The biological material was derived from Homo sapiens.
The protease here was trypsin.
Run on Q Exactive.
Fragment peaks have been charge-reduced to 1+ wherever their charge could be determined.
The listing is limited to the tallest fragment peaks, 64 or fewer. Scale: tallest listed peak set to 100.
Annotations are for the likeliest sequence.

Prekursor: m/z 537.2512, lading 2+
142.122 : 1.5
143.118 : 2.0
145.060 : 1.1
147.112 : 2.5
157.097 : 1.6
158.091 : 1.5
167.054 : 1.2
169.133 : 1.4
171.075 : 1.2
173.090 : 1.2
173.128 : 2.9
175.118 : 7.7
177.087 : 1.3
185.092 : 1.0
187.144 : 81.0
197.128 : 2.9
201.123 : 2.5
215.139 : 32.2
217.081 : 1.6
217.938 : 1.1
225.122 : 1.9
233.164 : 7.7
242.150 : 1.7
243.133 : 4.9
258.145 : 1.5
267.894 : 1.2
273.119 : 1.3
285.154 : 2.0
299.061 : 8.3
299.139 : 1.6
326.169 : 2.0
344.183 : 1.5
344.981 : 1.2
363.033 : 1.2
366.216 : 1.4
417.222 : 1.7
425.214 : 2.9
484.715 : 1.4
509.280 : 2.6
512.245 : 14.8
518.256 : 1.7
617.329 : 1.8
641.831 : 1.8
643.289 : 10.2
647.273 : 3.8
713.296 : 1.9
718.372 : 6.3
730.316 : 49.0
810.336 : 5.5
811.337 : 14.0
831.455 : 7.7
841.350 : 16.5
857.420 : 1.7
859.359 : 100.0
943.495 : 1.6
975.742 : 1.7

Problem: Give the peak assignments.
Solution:
* 158.091 = y1-17
* 175.118 = y1
* 187.144 = a2
* 197.128 = b2-18
* 215.139 = b2
* 217.081 = int. ES
* 225.122 = int. LE-18
* 243.133 = int. LE
* 326.169 = b3-18
* 344.183 = b3
* 425.214 = y3
* 512.245 = y4
* 643.289 = y5
* 713.296 = y6-17
* 730.316 = y6
* 841.350 = y7-18
* 859.359 = y7

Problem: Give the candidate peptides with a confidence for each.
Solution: TLESMSSYR (prob. 0.99)